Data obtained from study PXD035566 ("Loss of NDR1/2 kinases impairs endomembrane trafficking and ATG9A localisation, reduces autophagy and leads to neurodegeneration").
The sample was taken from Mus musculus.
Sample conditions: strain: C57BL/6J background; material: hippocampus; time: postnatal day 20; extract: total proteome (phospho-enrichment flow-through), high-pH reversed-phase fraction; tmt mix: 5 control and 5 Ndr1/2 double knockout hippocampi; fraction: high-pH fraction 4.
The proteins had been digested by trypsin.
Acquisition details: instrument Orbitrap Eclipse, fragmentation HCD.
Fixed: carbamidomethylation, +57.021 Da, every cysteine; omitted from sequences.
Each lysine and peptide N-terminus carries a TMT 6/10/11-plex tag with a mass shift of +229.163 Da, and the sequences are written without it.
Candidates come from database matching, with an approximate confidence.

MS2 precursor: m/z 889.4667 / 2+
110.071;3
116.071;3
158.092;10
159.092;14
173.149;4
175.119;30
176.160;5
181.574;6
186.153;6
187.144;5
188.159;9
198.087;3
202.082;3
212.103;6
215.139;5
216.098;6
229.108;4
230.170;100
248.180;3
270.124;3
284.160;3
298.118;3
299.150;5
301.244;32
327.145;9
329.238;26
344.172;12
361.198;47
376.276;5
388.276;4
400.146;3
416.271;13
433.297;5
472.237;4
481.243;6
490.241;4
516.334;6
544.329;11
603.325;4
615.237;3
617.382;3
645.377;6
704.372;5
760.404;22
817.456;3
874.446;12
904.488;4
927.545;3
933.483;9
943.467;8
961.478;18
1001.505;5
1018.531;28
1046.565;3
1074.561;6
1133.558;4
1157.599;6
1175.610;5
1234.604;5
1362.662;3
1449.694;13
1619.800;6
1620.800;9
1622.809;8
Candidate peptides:
- VSQTDNSITLEWR 0.99
Mods: only the fixed ones
Formula: C74[13C]4H125N20[15N]O26
Precursor mass error: -1.2 ppm
Backbone bonds with an ion: 12 of 12
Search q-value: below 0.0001
Taxon: Mus musculus
Observed mass: 1776.919 Da
Peak annotations:
110.071;3 <unassigned>
116.071;3 <unassigned>
158.092;10 <y1-NH3>
159.092;14 <immonium W>
173.149;4 <unassigned>
175.119;30 <y1>
176.160;5 <unassigned>
181.574;6 <unassigned>
186.153;6 <unassigned>
187.144;5 <internal-IT-CO>
188.159;9 <unassigned>
198.087;3 <internal-SQ-H2O>
202.082;3 <internal-NS>
212.103;6 <unassigned>
215.139;5 <internal-IT>
216.098;6 <internal-SQ>
229.108;4 <unassigned>
230.170;100 <intact tag>
248.180;3 <unassigned>
270.124;3 <unassigned>
284.160;3 <unassigned>
298.118;3 <unassigned>
299.150;5 <unassigned>
301.244;32 <a1>
327.145;9 <unassigned>
329.238;26 <b1>
344.172;12 <y2-NH3>
361.198;47 <y2>
376.276;5 <unassigned>
388.276;4 <a2>
400.146;3 <unassigned>
416.271;13 <b2>
433.297;5 <unassigned>
472.237;4 <unassigned>
481.243;6 <unassigned>
490.241;4 <y3>
516.334;6 <a3>
544.329;11 <b3>
603.325;4 <y4>
615.237;3 <unassigned>
617.382;3 <a4>
645.377;6 <b4>
704.372;5 <y5>
760.404;22 <b5>
817.456;3 <y6>
874.446;12 <b6>
904.488;4 <y7>
927.545;3 <unassigned>
933.483;9 <a7>
943.467;8 <b7-H2O>
961.478;18 <b7>
1001.505;5 <y8-NH3>
1018.531;28 <y8>
1046.565;3 <a8>
1074.561;6 <b8>
1133.558;4 <y9>
1157.599;6 <b9-H2O>
1175.610;5 <b9>
1234.604;5 <y10>
1362.662;3 <y11>
1449.694;13 <y12>
1619.800;6 <unassigned>
1620.800;9 <unassigned>
1622.809;8 <unassigned>